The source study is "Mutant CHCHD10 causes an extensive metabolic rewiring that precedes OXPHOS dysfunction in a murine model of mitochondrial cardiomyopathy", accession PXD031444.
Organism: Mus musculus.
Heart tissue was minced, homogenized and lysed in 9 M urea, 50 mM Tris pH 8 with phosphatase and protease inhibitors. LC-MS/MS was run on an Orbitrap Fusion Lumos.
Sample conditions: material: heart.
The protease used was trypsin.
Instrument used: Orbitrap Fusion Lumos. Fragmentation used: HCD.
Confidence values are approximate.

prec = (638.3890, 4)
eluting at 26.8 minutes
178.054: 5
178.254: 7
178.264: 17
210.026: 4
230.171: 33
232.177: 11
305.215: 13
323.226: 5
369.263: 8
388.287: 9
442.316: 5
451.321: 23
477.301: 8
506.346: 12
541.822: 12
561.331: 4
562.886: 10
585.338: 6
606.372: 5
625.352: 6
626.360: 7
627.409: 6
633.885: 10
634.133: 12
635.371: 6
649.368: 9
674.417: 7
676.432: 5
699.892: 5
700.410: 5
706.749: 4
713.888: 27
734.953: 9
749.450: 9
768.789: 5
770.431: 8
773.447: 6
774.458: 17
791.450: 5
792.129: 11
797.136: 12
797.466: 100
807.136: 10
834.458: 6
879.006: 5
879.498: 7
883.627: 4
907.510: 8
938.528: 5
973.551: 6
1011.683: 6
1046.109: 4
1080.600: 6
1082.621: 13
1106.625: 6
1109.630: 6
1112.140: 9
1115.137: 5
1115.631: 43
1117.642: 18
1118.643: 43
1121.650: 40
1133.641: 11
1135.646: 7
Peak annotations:
451.32: y1
883.63: y2
442.32: y2 2+
1011.68: y3
506.35: y3 2+
562.89: y4 2+
627.41: y5 2+
734.95: y7 2+
907.51: y10 2+
369.26: b1 2+
477.30: b3 2+
541.82: b4 2+
585.34: b5 2+
649.37: b6 2+
713.89: b7 2+
770.43: b8 2+
834.46: b9 2+
633.89: prec-H2O 4+
634.13: prec-NH3 4+
305.22: whole tag
Putative IDs:
1. (+304.21)-K(+304.21)SEESQEIQK(+304.21)K(+304.21), probability 99%
Modifications: a TMTpro tag on the N-terminus, a TMTpro tag on K1, a TMTpro tag on K10 and a TMTpro tag on K11; Chemical formula: C87[13C]28H196N20[15N]8O34; Error: +3.8 ppm; Matched intensity: 27%; Bond coverage: 9 of 10; Protein: Rho-associated protein kinase 2 (Rock2, P70336); Organism: Mus musculus; Neutral mass: 2549.527 Da; Stretches of unproven order: S2-E3